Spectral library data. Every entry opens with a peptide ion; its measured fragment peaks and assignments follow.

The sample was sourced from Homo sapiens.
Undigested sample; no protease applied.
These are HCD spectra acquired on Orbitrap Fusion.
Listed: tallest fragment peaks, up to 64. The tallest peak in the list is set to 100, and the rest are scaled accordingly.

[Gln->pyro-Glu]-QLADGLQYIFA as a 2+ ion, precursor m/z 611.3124
-----
86.0963   18 <imm L/I>
89.0596   3
90.0548   7 <y1>
101.0708   3 <imm Q>
120.0806   100 <imm F>
133.0858   4
136.0756   11 <imm Y>
143.1178   3 <int(GL-CO)>
171.1127   3 <int(GL)>
173.4803   2
184.0735   3
187.0714   4 <int(AD)>
197.1285   12 <a2>
225.1234   6 <b2>
237.1235   83 <y2>
240.1342   2
242.1500   3 <int(LQ)>
243.1089   3
244.0929   24 <int(ADG)>
247.1079   3
249.1598   4
264.1345   5 <int(QY-CO)>
268.1657   6 <a3>
286.1400   4 <int(DGL)>
292.1295   6 <int(QY)>
296.1607   14 <b3>
299.1715   6 <int(GLQ)>
311.1717   7
350.2076   3 <y3>
359.1710   6
365.1822   6
405.2138   9 <int(LQY)>
411.1878   16 <b4>
414.1985   4 <int(DGLQ)>
462.2351   3 <int(GLQY)>
468.2092   47 <b5>
484.2482   4
493.2535   6
513.2711   5 <y4>
535.2882   17
552.2827   3 <int(QYIF)>
553.2984   13 <a6>
557.7827   3
563.2830   5 <b6-H2O>
566.7880   8
575.3200   5
577.2626   3
581.2939   33 <b6>
593.4442   5
598.3208   2
641.3300   10 <y5>
690.3459   4
691.3419   7 <b7-H2O>
709.3519   18 <b7>
722.3867   4
761.3824   3
811.4343   3 <y7>
837.4119   3
854.4034   11 <b8-H2O>
872.4149   61 <b8>
926.4625   3 <y8>
967.4880   7 <b9-H2O>
985.4985   45 <b9>
1132.5670   6 <b10>
-----
Posterior probability: 99%